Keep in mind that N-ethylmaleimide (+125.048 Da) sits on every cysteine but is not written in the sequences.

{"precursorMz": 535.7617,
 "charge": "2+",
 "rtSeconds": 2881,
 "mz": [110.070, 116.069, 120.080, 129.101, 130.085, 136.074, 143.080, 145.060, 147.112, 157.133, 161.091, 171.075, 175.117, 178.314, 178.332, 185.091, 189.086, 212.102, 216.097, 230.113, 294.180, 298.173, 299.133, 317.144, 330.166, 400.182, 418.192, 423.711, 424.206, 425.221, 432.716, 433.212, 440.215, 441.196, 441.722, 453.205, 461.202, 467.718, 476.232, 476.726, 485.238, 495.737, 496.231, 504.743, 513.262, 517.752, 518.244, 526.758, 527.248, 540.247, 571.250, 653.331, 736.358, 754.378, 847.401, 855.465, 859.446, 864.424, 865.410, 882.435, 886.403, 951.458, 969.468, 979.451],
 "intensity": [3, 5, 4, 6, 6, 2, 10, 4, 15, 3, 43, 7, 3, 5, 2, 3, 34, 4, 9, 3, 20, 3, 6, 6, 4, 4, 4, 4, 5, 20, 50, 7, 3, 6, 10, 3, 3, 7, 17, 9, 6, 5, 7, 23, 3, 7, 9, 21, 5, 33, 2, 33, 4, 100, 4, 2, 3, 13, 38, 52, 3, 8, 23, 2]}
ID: TSQTIDMFK [secure, 99%]
PTMs: none; Calculated mass: 1069.5114 Da; Mass error: -2.4 ppm; Matched intensity: 81%; Order not fixed by the main ion series: none
Ions assigned: 120.080 [F immonium] | 129.101 [y1-H2O] | 130.085 [y1-NH3] | 147.112 [y1] | 161.091 [a2] | 171.075 [b2-H2O] | 189.086 [b2] | 212.102 [int(QT-H2O)] | 216.097 [int(SQ)] | 230.113 [int(QT)] | 294.180 [y2] | 299.133 [b3-H2O] | 317.144 [b3] | 330.166 [int(TID)] | 400.182 [b4-H2O] | 418.192 [b4] | 425.221 [y3] | 432.716 [y7-H2O(2+)] | 433.212 [y7-NH3(2+)] | 441.722 [y7(2+)] | 461.202 [int(TIDM)] | 476.232 [y8-H2O(2+)] | 476.726 [y8-NH3(2+)] | 485.238 [y8(2+)] | 513.262 [b5-H2O] | 526.758 [prec-H2O(2+)] | 527.248 [prec-NH3(2+)] | 540.247 [y4] | 653.331 [y5] | 754.378 [y6] | 864.424 [y7-H2O] | 865.410 [y7-NH3] | 882.435 [y7] | 951.458 [y8-H2O] | 969.468 [y8]

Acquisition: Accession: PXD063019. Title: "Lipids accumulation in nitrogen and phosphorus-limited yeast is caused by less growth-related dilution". Organisms in this study: Yarrowia lipolytica and Rhodotorula toruloides. Experimental condition: strain: IFO0880; material: cells; method: label-free data-dependent acquisition, Orbitrap Fusion Lumos. Digestion enzyme: trypsin. These are HCD spectra.